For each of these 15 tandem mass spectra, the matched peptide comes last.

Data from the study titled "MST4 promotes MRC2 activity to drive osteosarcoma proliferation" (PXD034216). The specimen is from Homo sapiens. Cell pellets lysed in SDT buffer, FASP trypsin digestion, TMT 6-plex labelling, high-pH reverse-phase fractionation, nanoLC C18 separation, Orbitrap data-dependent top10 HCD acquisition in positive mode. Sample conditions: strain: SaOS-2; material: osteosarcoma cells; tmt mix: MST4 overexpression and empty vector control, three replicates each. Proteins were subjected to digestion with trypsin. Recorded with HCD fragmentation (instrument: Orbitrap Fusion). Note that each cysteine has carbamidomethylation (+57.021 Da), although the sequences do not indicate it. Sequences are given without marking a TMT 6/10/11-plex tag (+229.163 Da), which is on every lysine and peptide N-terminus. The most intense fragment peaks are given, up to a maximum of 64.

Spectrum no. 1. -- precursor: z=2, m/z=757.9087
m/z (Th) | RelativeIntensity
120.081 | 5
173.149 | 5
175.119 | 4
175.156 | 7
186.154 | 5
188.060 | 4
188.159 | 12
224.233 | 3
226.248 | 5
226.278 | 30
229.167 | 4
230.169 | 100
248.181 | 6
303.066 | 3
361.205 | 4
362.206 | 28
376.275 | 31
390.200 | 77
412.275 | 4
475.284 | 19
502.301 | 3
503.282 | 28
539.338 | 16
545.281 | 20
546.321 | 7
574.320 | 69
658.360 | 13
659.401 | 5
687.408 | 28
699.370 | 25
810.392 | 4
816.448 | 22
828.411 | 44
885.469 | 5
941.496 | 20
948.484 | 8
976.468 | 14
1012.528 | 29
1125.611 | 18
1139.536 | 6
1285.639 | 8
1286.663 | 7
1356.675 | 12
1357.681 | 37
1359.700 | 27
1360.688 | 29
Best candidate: CIAIECYK (99%)
Formula: C61[13C]8H113N13[15N]2O18S2
Matched intensity: 69%
Protein: 3-ketodihydrosphingosine reductase (KDSR, Q06136)
Precursor neutral mass: 1513.803 Da
Fragment annotation:
* 376.275 = y(1)
* 539.338 = y(2)
* 699.370 = y(3)
* 828.411 = y(4)
* 941.496 = y(5)
* 1012.528 = y(6)
* 1125.611 = y(7)
* 390.200 = b(1)
* 503.282 = b(2)
* 574.320 = b(3)
* 687.408 = b(4)
* 816.448 = b(5)
* 976.468 = b(6)
* 1139.536 = b(7)
* 810.392 = y(4)-18
* 362.206 = a(1)
* 475.284 = a(2)
* 546.321 = a(3)
* 948.484 = a(6)
* 230.169 = whole tag

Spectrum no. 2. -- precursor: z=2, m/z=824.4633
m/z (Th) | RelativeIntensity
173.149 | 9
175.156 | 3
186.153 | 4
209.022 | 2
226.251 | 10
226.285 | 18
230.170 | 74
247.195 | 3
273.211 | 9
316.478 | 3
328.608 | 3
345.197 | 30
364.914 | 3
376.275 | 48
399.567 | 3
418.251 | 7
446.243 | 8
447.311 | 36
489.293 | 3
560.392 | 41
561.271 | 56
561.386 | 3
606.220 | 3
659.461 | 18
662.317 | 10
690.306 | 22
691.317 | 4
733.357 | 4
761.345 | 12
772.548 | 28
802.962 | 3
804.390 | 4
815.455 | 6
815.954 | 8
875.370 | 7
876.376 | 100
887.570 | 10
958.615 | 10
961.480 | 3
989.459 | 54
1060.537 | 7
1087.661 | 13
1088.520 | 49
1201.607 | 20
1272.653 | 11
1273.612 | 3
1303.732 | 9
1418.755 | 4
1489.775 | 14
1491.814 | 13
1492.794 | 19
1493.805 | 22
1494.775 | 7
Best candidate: DTDEADLVLAK (99%)
Formula: C66[13C]8H124N14[15N]2O25
Matched intensity: 79%
Protein: Chromobox protein homolog 5 (CBX5, P45973)
Precursor neutral mass: 1646.912 Da
Fragment annotation:
* 376.275 = y(1)
* 447.311 = y(2)
* 560.392 = y(3)
* 659.461 = y(4)
* 772.548 = y(5)
* 887.570 = y(6)
* 958.615 = y(7)
* 1087.661 = y(8)
* 1303.732 = y(10)
* 345.197 = b(1)
* 446.243 = b(2)
* 561.271 = b(3)
* 690.306 = b(4)
* 761.345 = b(5)
* 876.376 = b(6)
* 989.459 = b(7)
* 1088.520 = b(8)
* 1201.607 = b(9)
* 1272.653 = b(10)
* 418.251 = a(2)
* 662.317 = a(4)
* 733.357 = a(5)
* 1060.537 = a(8)
* 815.455 = prec-18^2
* 815.954 = prec-17^2
* 230.170 = whole tag

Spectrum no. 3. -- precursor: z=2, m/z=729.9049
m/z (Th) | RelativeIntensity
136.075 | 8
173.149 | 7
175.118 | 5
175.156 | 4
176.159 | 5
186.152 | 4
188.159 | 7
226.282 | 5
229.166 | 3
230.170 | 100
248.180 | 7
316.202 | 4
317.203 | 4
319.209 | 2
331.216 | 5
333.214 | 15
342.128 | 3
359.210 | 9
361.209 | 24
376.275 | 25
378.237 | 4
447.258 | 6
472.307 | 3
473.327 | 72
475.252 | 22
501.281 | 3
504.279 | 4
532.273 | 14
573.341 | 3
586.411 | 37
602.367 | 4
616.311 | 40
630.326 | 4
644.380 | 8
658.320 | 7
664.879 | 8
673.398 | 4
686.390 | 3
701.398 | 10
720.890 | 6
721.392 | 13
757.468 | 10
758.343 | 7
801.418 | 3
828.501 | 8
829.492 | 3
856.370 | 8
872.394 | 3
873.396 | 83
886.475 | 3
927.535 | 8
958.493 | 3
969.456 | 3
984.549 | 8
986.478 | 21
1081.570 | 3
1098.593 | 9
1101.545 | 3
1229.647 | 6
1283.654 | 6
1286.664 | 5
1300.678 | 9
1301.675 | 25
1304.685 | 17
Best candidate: MNGPEDLPK (99%)
Formula: C58[13C]8H109N13[15N]2O19S
Matched intensity: 62%
Protein: Thioredoxin reductase 1, cytoplasmic (TXNRD1, Q16881)
Precursor neutral mass: 1457.795 Da
Fragment annotation:
* 376.275 = y(1)
* 473.327 = y(2)
* 586.411 = y(3)
* 927.535 = y(6)
* 984.549 = y(7)
* 1098.593 = y(8)
* 361.209 = b(1)
* 475.252 = b(2)
* 532.273 = b(3)
* 873.396 = b(6)
* 986.478 = b(7)
* 1081.570 = y(8)-17
* 856.370 = b(6)-17
* 969.456 = b(7)-17
* 333.214 = a(1)
* 447.258 = a(2)
* 504.279 = a(3)
* 721.392 = prec-17^2
* 342.128 = int PED
* 230.170 = whole tag

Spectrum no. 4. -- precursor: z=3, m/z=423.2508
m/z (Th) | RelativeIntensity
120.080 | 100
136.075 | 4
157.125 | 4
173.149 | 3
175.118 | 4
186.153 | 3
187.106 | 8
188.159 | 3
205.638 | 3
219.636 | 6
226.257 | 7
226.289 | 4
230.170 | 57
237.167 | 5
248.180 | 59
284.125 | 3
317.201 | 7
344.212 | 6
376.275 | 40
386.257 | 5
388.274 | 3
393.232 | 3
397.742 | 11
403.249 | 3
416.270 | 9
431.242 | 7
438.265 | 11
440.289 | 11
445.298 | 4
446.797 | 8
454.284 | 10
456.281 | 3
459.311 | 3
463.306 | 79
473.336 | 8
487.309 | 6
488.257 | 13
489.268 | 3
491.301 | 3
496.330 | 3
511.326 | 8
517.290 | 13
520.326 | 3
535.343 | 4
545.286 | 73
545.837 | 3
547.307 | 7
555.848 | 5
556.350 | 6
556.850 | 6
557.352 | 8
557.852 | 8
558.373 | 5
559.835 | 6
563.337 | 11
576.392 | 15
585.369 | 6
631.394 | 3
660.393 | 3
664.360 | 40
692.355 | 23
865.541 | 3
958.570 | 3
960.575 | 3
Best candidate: NSGGFLSK (99%)
Formula: C51[13C]8H96N12[15N]2O16
Matched intensity: 58%
Protein: Extended synaptotagmin-2 (ESYT2, A0FGR8)
Precursor neutral mass: 1266.731 Da
Fragment annotation:
* 376.275 = y(1)
* 463.306 = y(2)
* 576.392 = y(3)
* 344.212 = b(1)
* 431.242 = b(2)
* 545.286 = b(4)
* 692.355 = b(5)
* 445.298 = y(2)-18
* 558.373 = y(3)-18
* 403.249 = a(2)
* 517.290 = a(4)
* 664.360 = a(5)
* 120.080 = imm(F)
* 230.170 = whole tag

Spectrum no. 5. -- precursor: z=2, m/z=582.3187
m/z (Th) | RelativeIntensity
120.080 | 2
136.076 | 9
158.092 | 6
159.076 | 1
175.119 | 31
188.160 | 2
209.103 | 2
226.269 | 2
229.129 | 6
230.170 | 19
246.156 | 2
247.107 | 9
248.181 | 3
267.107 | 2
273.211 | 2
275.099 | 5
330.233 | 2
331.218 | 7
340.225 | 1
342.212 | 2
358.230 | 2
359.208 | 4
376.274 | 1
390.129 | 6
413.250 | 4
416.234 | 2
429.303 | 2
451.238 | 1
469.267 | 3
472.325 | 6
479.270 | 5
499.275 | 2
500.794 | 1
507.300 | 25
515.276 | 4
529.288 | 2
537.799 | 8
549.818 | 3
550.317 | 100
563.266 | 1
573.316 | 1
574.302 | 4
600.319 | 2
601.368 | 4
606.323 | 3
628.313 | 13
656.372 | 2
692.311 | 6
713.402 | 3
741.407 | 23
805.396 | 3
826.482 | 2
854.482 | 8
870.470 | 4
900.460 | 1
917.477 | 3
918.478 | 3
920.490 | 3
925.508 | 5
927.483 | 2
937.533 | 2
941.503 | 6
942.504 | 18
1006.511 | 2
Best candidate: EGM(ox)ELLAR (99%)
Formula: C46[13C]4H87N12[15N]O16S
Matched intensity: 54%
Protein: Rab3 GTPase-activating protein non-catalytic subunit (RAB3GAP2, Q9H2M9)
Precursor neutral mass: 1162.623 Da
Fragment annotation:
* 175.119 = y(1)
* 246.156 = y(2)
* 472.325 = y(4)
* 601.368 = y(5)
* 359.208 = b(1)
* 416.234 = b(2)
* 563.266 = b(3)
* 692.311 = b(4)
* 805.396 = b(5)
* 918.478 = b(6)
* 158.092 = y(1)-17
* 229.129 = y(2)-17
* 342.212 = y(3)-17
* 499.275 = b(3)-64
* 628.313 = b(4)-64
* 854.482 = b(6)-64
* 900.460 = b(6)-18
* 331.218 = a(1)
* 550.317 = prec-64^2
* 573.316 = prec-18^2
* 230.170 = whole tag

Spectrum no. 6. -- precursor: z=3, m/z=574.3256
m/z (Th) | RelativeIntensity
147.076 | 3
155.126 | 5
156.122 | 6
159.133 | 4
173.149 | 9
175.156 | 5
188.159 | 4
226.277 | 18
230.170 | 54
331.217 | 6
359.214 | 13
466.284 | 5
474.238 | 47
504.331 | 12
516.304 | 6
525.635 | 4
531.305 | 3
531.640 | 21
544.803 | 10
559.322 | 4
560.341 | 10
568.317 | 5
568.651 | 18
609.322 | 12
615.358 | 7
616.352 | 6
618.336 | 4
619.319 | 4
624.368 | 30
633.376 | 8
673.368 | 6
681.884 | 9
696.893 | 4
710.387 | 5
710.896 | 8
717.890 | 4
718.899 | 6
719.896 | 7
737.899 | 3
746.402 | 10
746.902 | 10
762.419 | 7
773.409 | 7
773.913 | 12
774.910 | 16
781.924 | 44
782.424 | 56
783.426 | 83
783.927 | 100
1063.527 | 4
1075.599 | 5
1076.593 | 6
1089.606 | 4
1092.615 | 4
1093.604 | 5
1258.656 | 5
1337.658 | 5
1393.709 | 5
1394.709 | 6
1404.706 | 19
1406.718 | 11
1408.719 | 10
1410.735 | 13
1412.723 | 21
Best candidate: EDQKEEKQ (99%)
Formula: C65[13C]12H128N15[15N]3O25
Matched intensity: 31%
Protein: Stress-70 protein, mitochondrial (HSPA9, P38646)
Precursor neutral mass: 1719.955 Da
Fragment annotation:
* 147.076 = y(1)
* 504.331 = y(2)
* 633.376 = y(3)
* 762.419 = y(4)
* 560.341 = y(5)^2
* 624.368 = y(6)^2
* 681.884 = y(7)^2
* 359.214 = b(1)
* 474.238 = b(2)
* 544.803 = b(5)^2
* 609.322 = b(6)^2
* 615.358 = y(3)-18
* 616.352 = y(3)-17
* 673.368 = y(7)-17^2
* 331.217 = a(1)
* 568.317 = prec-18^3
* 568.651 = prec-17^3
* 230.170 = whole tag

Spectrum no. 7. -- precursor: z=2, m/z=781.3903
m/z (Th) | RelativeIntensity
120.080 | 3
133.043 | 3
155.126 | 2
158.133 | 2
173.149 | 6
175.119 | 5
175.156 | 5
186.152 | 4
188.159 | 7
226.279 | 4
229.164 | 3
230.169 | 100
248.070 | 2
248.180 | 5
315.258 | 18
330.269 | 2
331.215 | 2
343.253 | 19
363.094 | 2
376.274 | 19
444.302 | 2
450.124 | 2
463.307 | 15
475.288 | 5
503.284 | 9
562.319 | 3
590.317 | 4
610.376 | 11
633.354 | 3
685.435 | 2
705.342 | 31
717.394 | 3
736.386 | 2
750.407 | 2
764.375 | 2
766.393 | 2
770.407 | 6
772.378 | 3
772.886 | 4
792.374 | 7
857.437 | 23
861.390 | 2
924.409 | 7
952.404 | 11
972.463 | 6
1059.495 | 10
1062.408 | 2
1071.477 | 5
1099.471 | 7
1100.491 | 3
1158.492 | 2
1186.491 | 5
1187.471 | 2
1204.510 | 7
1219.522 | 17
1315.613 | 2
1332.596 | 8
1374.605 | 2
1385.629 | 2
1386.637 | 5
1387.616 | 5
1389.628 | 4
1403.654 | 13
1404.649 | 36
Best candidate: LCSDSCFSK (99%)
Formula: C60[13C]8H110N14[15N]2O21S2
Matched intensity: 69%
Protein: Zinc finger MYM-type protein 3 (ZMYM3, Q14202)
Precursor neutral mass: 1560.766 Da
Fragment annotation:
* 376.274 = y(1)
* 463.307 = y(2)
* 610.376 = y(3)
* 770.407 = y(4)
* 857.437 = y(5)
* 972.463 = y(6)
* 1059.495 = y(7)
* 1219.522 = y(8)
* 343.253 = b(1)
* 503.284 = b(2)
* 590.317 = b(3)
* 705.342 = b(4)
* 792.374 = b(5)
* 952.404 = b(6)
* 1099.471 = b(7)
* 315.258 = a(1)
* 475.288 = a(2)
* 562.319 = a(3)
* 764.375 = a(5)
* 924.409 = a(6)
* 1071.477 = a(7)
* 772.378 = prec-18^2
* 248.070 = int CS
* 363.094 = int CSD
* 120.080 = imm(F)
* 133.043 = imm(C(cam))
* 230.169 = whole tag
* 772.886 = prec-18^2 M+1

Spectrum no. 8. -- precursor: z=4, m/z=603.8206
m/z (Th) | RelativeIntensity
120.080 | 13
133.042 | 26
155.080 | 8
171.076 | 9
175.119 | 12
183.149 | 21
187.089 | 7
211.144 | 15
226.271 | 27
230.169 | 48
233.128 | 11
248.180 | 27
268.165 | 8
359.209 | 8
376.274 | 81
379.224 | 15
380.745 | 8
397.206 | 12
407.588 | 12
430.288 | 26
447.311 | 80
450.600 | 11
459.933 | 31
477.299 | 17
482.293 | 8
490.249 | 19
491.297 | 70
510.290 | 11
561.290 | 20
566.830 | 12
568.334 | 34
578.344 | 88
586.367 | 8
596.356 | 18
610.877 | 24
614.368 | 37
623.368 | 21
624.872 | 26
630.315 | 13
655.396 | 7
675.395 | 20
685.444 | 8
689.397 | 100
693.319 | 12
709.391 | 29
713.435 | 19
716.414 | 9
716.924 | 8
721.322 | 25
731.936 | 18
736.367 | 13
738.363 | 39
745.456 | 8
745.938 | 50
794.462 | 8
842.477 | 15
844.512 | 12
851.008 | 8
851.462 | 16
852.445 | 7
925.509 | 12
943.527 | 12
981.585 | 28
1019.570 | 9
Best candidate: EMACPYSVLISGDIKDR (90%)
Formula: C99[13C]8H176N24[15N]2O32S2
Matched intensity: 19%
Protein: Protein FAM98B (FAM98B, Q52LJ0)
Precursor neutral mass: 2411.253 Da
Fragment annotation:
* 175.119 = y(1)
* 380.745 = y(4)^2
* 1019.570 = y(7)
* 510.290 = y(7)^2
* 566.830 = y(8)^2
* 623.368 = y(9)^2
* 716.414 = y(11)^2
* 359.209 = b(1)
* 490.249 = b(2)
* 561.290 = b(3)
* 721.322 = b(4)
* 614.368 = y(9)-18^2
* 133.042 = imm(C(cam))
* 230.169 = whole tag
Likely also present: SLPSVETLGCTSVICSDK, 4+, precursor 603.57. Ions: y(1) 376.274, b(2) 430.288, b(5) 713.435, y(4) 738.363, b(6) 842.477, b(7) 943.527

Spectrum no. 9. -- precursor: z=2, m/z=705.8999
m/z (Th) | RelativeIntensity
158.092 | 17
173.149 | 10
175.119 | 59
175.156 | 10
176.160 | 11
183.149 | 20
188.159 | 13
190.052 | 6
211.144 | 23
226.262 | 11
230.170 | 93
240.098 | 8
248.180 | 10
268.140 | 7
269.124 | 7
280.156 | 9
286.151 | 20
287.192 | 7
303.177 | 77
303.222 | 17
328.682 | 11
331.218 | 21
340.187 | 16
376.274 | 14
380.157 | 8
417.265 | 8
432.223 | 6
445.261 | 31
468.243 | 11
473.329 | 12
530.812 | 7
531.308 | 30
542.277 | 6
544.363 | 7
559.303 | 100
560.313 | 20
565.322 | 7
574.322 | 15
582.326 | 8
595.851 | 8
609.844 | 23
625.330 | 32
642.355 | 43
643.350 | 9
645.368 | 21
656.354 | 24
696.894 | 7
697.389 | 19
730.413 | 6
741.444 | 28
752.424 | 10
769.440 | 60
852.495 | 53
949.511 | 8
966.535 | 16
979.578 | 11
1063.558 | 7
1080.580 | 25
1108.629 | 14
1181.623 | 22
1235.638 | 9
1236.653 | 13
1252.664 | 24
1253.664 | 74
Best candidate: TNNPLPLEQR (99%)
Formula: C58[13C]4H104N17[15N]O19
Matched intensity: 67%
Protein: Exportin-7 (XPO7, Q9UIA9)
Precursor neutral mass: 1409.785 Da
Fragment annotation:
* 175.119 = y(1)
* 303.177 = y(2)
* 432.223 = y(3)
* 642.355 = y(5)
* 852.495 = y(7)
* 966.535 = y(8)
* 1080.580 = y(9)
* 331.218 = b(1)
* 445.261 = b(2)
* 559.303 = b(3)
* 656.354 = b(4)
* 769.440 = b(5)
* 979.578 = b(7)
* 1108.629 = b(8)
* 158.092 = y(1)-17
* 286.151 = y(2)-17
* 625.330 = y(5)-17
* 949.511 = y(8)-17
* 1063.558 = y(9)-17
* 542.277 = b(3)-17
* 303.222 = a(1)
* 417.265 = a(2)
* 531.308 = a(3)
* 741.444 = a(5)
* 696.894 = prec-18^2
* 697.389 = prec-17^2
* 183.149 = int PL-28
* 211.144 = int PL
* 340.187 = int PLE
* 468.243 = int PLEQ
* 230.170 = whole tag

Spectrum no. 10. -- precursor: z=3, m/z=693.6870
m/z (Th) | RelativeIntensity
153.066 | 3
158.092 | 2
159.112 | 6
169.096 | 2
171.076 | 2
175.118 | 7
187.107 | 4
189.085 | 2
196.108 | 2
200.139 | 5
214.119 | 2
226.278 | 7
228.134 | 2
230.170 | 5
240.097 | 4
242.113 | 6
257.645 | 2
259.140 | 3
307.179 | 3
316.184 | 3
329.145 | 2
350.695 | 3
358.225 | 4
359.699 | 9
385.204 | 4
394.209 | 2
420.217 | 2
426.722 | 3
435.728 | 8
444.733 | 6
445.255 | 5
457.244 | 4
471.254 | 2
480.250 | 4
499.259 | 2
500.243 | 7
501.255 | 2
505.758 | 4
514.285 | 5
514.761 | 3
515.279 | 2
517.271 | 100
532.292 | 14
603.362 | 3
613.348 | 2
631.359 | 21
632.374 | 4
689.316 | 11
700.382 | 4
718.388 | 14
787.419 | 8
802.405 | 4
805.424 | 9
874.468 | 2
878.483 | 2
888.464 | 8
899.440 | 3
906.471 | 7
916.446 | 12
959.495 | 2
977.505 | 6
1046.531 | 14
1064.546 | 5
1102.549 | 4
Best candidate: QSSVSSTASVNLGDPGSTR (99%)
Formula: C81[13C]4H144N25[15N]O34
Matched intensity: 78%
Protein: Erbin (ERBIN, Q96RT1)
Precursor neutral mass: 2078.039 Da
Fragment annotation:
* 175.118 = y(1)
* 420.217 = y(4)
* 517.271 = y(5)
* 259.140 = y(5)^2
* 689.316 = y(7)
* 802.405 = y(8)
* 916.446 = y(9)
* 1102.549 = y(11)
* 358.225 = b(1)
* 445.255 = b(2)
* 532.292 = b(3)
* 631.359 = b(4)
* 718.388 = b(5)
* 805.424 = b(6)
* 906.471 = b(7)
* 977.505 = b(8)
* 1064.546 = b(9)
* 158.092 = y(1)-17
* 499.259 = y(5)-18
* 500.243 = y(5)-17
* 514.285 = b(3)-18
* 613.348 = b(4)-18
* 700.382 = b(5)-18
* 787.419 = b(6)-18
* 888.464 = b(7)-18
* 959.495 = b(8)-18
* 1046.531 = b(9)-18
* 603.362 = a(4)
* 159.112 = int SV-28
* 169.096 = int SV-18
* 171.076 = int ST-18
* 187.107 = int SV
* 189.085 = int ST
* 200.139 = int NL-28
* 214.119 = int VN
* 228.134 = int NL
* 242.113 = int PGS
* 230.170 = whole tag

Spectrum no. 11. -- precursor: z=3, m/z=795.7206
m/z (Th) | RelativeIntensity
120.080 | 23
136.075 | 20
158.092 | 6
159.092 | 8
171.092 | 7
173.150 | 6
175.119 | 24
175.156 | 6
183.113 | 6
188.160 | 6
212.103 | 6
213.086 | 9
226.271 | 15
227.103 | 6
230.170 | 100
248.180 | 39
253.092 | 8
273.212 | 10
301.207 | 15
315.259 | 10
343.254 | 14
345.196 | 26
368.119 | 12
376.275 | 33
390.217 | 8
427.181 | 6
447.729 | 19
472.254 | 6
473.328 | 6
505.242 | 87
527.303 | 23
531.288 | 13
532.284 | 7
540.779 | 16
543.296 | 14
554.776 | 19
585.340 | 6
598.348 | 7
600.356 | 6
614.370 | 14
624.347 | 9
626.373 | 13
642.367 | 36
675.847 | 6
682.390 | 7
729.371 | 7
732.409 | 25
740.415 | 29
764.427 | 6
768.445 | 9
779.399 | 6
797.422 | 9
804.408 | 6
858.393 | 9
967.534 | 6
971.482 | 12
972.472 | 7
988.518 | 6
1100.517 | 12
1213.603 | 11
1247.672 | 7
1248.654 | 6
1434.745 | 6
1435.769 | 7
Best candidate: DPTVHDDVLELEM(ox)DELNR (99%)
Formula: C97[13C]4H162N25[15N]O38S
Matched intensity: 47%
Protein: DNA-dependent protein kinase catalytic subunit (PRKDC, P78527)
Precursor neutral mass: 2384.140 Da
Fragment annotation:
* 175.119 = y(1)
* 531.288 = y(4)
* 345.196 = b(1)
* 543.296 = b(3)
* 642.367 = b(4)
* 390.217 = b(5)^2
* 447.729 = b(6)^2
* 505.242 = b(7)^2
* 554.776 = b(8)^2
* 675.847 = b(10)^2
* 158.092 = y(1)-17
* 858.393 = y(7)-64
* 971.482 = y(8)-64
* 1100.517 = y(9)-64
* 1213.603 = y(10)-64
* 624.347 = b(4)-18
* 614.370 = a(4)
* 368.119 = int HDD
* 230.170 = whole tag

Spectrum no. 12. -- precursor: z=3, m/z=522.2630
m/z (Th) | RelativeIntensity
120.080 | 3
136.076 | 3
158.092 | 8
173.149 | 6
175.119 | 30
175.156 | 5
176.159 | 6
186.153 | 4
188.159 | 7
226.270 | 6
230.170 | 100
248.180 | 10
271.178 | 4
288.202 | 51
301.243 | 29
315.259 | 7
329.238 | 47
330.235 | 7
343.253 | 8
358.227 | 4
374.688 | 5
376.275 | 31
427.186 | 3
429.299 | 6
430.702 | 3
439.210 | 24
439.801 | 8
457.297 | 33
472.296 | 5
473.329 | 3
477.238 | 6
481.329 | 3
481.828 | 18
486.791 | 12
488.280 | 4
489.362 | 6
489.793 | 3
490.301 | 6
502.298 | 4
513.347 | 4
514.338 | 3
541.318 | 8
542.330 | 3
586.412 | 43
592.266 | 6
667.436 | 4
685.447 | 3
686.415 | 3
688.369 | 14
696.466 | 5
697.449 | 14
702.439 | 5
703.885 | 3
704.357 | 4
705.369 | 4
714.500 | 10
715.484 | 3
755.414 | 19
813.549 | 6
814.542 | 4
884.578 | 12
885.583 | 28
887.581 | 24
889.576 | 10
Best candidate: IETDERDSTNR (99%)
Formula: C59[13C]4H106N19[15N]O26
Matched intensity: 28%
Protein: General transcription factor IIE subunit 1 (GTF2E1, P29083)
Precursor neutral mass: 1563.767 Da
Fragment annotation:
* 175.119 = y(1)
* 477.238 = y(4)
* 592.266 = y(5)
* 374.688 = y(6)^2
* 439.210 = y(7)^2
* 343.253 = b(1)
* 472.296 = b(2)
* 688.369 = b(4)
* 158.092 = y(1)-17
* 315.259 = a(1)
* 230.170 = whole tag

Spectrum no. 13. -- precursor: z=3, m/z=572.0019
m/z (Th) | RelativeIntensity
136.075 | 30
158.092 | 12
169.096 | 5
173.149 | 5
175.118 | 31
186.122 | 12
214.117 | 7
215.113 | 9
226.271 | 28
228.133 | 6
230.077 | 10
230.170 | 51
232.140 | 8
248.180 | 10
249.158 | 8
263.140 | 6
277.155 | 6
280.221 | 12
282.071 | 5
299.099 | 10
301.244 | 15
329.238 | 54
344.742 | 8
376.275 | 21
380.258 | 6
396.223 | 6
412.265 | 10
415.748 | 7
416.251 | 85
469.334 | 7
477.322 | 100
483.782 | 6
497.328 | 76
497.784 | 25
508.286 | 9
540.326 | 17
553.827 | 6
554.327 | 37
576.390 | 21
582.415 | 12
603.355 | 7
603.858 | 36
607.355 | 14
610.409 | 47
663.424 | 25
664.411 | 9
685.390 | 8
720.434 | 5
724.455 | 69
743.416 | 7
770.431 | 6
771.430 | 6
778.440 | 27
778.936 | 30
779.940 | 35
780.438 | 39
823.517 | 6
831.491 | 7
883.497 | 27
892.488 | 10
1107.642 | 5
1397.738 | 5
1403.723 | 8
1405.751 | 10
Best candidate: KEDYIVYLGR (99%)
Formula: C74[13C]8H130N16[15N]2O21
Matched intensity: 32%
Protein: Urokinase-type plasminogen activator (PLAU, P00749)
Precursor neutral mass: 1712.984 Da
Fragment annotation:
* 175.118 = y(1)
* 232.140 = y(2)
* 508.286 = y(4)
* 607.355 = y(5)
* 720.434 = y(6)
* 883.497 = y(7)
* 831.491 = b(3)
* 416.251 = b(3)^2
* 497.784 = b(4)^2
* 1107.642 = b(5)
* 554.327 = b(5)^2
* 603.858 = b(6)^2
* 685.390 = b(7)^2
* 158.092 = y(1)-17
* 215.113 = y(2)-17
* 136.075 = imm(Y)
* 230.170 = whole tag

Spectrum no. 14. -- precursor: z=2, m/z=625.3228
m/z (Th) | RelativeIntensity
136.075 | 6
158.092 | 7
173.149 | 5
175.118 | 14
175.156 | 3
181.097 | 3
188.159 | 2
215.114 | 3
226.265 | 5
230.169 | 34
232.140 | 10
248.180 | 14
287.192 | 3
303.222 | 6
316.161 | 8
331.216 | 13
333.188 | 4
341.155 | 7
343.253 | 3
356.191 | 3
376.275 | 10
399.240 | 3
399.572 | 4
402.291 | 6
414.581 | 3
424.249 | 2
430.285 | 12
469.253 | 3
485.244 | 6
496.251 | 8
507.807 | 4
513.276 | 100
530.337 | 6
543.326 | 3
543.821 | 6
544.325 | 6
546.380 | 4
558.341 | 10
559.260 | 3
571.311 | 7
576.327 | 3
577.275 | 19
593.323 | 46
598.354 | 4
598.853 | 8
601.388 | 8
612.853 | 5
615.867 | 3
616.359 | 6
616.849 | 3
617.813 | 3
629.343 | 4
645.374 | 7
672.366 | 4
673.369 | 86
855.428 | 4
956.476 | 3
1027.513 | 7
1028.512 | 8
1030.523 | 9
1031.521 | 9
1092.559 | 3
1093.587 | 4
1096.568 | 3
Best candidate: TVQDPM(ox)TGR (99%)
Formula: C48[13C]4H89N14[15N]O18S
Matched intensity: 63%
Protein: Ribosome biogenesis protein BOP1 (BOP1, Q14137)
Precursor neutral mass: 1248.631 Da
Fragment annotation:
* 175.118 = y(1)
* 232.140 = y(2)
* 333.188 = y(3)
* 577.275 = y(5)
* 331.216 = b(1)
* 430.285 = b(2)
* 558.341 = b(3)
* 673.369 = b(4)
* 158.092 = y(1)-17
* 215.114 = y(2)-17
* 316.161 = y(3)-17
* 513.276 = y(5)-64
* 559.260 = y(5)-18
* 855.428 = y(8)-64
* 303.222 = a(1)
* 402.291 = a(2)
* 645.374 = a(4)
* 593.323 = prec-64^2
* 230.169 = whole tag

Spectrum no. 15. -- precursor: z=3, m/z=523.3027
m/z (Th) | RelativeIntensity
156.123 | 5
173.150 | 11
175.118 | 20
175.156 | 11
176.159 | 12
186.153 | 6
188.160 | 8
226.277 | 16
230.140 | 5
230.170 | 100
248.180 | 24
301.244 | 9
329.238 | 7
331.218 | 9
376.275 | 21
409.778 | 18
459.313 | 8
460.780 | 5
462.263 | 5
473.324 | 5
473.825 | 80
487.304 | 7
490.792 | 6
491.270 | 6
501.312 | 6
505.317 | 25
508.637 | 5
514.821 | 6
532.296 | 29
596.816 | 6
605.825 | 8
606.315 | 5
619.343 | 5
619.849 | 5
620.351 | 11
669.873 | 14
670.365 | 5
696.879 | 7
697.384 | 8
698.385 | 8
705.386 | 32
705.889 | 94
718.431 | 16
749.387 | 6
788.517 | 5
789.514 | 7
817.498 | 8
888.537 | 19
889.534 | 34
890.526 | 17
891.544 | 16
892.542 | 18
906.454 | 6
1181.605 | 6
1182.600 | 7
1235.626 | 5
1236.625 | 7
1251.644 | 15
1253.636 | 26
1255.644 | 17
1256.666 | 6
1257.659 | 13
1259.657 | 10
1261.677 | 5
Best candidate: TMKEDEK (90%)
Formula: C59[13C]12H121N12[15N]3O21S
Matched intensity: 24%
Protein: Apoptosis-inducing factor 1, mitochondrial (AIFM1, O95831)
Precursor neutral mass: 1566.886 Da
Fragment annotation:
* 376.275 = y(1)
* 505.317 = y(2)
* 620.351 = y(3)
* 749.387 = y(4)
* 619.343 = y(6)^2
* 331.218 = b(1)
* 462.263 = b(2)
* 532.296 = b(5)^2
* 596.816 = b(6)^2
* 487.304 = y(2)-18
* 230.170 = whole tag
* 619.849 = y(6)^2 M+1